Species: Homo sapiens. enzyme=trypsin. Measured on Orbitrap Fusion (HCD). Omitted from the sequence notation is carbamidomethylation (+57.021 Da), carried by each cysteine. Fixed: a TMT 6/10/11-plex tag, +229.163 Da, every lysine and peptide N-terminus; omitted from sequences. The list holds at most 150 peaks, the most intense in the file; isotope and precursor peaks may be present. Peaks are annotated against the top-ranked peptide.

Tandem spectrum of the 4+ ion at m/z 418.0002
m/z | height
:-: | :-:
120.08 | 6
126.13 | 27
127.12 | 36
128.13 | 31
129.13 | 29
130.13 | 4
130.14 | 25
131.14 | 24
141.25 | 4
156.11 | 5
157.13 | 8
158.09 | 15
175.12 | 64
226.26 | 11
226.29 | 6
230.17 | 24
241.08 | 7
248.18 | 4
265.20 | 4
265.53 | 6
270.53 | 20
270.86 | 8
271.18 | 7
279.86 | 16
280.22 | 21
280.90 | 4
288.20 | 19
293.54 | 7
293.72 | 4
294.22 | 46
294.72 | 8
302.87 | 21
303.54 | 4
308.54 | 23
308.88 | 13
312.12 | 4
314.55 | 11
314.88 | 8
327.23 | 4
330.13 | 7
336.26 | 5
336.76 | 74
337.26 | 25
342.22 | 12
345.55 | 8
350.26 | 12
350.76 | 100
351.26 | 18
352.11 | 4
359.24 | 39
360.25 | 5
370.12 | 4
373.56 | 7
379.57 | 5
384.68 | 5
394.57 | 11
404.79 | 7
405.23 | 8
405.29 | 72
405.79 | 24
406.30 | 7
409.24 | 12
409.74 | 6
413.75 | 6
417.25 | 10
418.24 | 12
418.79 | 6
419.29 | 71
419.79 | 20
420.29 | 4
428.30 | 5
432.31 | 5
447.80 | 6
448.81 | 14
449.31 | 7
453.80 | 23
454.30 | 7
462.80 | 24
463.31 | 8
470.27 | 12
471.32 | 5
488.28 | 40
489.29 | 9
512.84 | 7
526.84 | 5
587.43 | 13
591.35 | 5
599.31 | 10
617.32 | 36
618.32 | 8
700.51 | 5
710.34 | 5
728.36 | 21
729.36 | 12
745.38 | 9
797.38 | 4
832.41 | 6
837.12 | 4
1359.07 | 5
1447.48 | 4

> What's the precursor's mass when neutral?
Computed: 1667.972 Da. Method: (m/z − 1.00728) × 4.

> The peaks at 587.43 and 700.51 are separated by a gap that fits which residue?
The two peaks differ by 113.08; this matches leucine or isoleucine (L/I), residue mass 113.08.

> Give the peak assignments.
y1 +R at 175.12, y2 +L at 288.20, y3 +A at 359.24, y4 +E at 488.28, y5 +E at 617.32, y6 +Q at 745.38, y7 +S at 832.41, b1 +K at 587.43, b1(2+) at 294.22, b2 +I at 700.51, b2(2+) at 350.76, b3(3+) +H at 279.86, b4(2+) +S at 462.80, b5(2+) +Q at 526.84, b6(2+) +E at 591.35, b6(3+) at 394.57, y1-NH3 at 158.09, y2-NH3 at 271.18, y4-H2O at 470.27, y5-H2O at 599.31, y6-NH3 at 728.36, b4-H2O(2+) at 453.80, prec-NH3(4+) at 413.75, int(EEA-H2O) at 312.12, int(EEA) at 330.13, cleaved tag at 230.17, reporter ion at 126.13, reporter ion at 127.12, reporter ion at 128.13, reporter ion at 129.13, reporter ion at 130.13, reporter ion at 130.14, reporter ion at 131.14, b1(2+)+i at 294.72, b2(2+)+i at 351.26, y3+i at 360.25, b4-H2O(2+)+i at 454.30, b4(2+)+i at 463.31, y4+i at 489.29, y5+i at 618.32, y6-NH3+i at 729.36

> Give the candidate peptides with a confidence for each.
KIHSQEEALR (very strong)

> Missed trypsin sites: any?
1, on the C-terminal side of K1.

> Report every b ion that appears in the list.
b1, b2, b3, b4, b5 and b6.

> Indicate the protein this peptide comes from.
Pyridoxal kinase (PDXK, O00764), residues 161 to 170.

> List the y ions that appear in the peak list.
y1, y2, y3, y4, y5, y6 and y7.